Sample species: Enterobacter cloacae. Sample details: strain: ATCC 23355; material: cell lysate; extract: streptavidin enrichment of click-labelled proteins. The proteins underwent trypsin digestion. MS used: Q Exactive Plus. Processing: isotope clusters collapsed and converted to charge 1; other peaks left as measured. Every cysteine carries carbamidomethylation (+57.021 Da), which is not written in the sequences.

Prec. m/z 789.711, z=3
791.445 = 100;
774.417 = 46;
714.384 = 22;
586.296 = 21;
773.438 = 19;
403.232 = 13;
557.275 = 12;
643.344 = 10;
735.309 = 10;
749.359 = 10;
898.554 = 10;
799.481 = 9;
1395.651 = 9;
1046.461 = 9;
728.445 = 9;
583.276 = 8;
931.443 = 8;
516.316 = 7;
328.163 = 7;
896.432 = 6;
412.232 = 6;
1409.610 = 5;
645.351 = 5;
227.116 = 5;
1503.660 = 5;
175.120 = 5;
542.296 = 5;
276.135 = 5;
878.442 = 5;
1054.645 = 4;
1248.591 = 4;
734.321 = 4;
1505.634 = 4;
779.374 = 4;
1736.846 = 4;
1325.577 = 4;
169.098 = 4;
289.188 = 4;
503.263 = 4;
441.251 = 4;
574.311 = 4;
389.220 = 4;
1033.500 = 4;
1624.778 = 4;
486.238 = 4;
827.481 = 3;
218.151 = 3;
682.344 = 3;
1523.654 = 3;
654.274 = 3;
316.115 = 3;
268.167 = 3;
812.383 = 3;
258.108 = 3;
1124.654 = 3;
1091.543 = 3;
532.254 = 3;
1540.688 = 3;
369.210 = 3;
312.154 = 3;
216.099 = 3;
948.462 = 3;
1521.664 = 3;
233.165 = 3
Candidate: SVGATTHVGVTASSDTFYPGQER (0.60)
Peak assignments:
791.445 = 100 unassigned;
774.417 = 46 unassigned;
714.384 = 22 unassigned;
586.296 = 21 y5;
773.438 = 19 unassigned;
403.232 = 13 unassigned;
557.275 = 12 unassigned;
643.344 = 10 unassigned;
735.309 = 10 unassigned;
749.359 = 10 y6;
898.554 = 10 unassigned;
799.481 = 9 unassigned;
1395.651 = 9 unassigned;
1046.461 = 9 unassigned;
728.445 = 9 unassigned;
583.276 = 8 unassigned;
931.443 = 8 unassigned;
516.316 = 7 unassigned;
328.163 = 7 unassigned;
896.432 = 6 y7;
412.232 = 6 unassigned;
1409.610 = 5 unassigned;
645.351 = 5 unassigned;
227.116 = 5 unassigned;
1503.660 = 5 unassigned;
175.120 = 5 y1;
542.296 = 5 unassigned;
276.135 = 5 unassigned;
878.442 = 5 unassigned;
1054.645 = 4 unassigned;
1248.591 = 4 unassigned;
734.321 = 4 unassigned;
1505.634 = 4 unassigned;
779.374 = 4 y14(2+);
1736.846 = 4 unassigned;
1325.577 = 4 unassigned;
169.098 = 4 b2-H2O;
289.188 = 4 unassigned;
503.263 = 4 unassigned;
441.251 = 4 unassigned;
574.311 = 4 unassigned;
389.220 = 4 unassigned;
1033.500 = 4 unassigned;
1624.778 = 4 unassigned;
486.238 = 4 unassigned;
827.481 = 3 unassigned;
218.151 = 3 unassigned;
682.344 = 3 unassigned;
1523.654 = 3 unassigned;
654.274 = 3 unassigned;
316.115 = 3 unassigned;
268.167 = 3 unassigned;
812.383 = 3 unassigned;
258.108 = 3 unassigned;
1124.654 = 3 unassigned;
1091.543 = 3 unassigned;
532.254 = 3 unassigned;
1540.688 = 3 y14-NH3;
369.210 = 3 unassigned;
312.154 = 3 unassigned;
216.099 = 3 unassigned;
948.462 = 3 unassigned;
1521.664 = 3 unassigned;
233.165 = 3 unassigned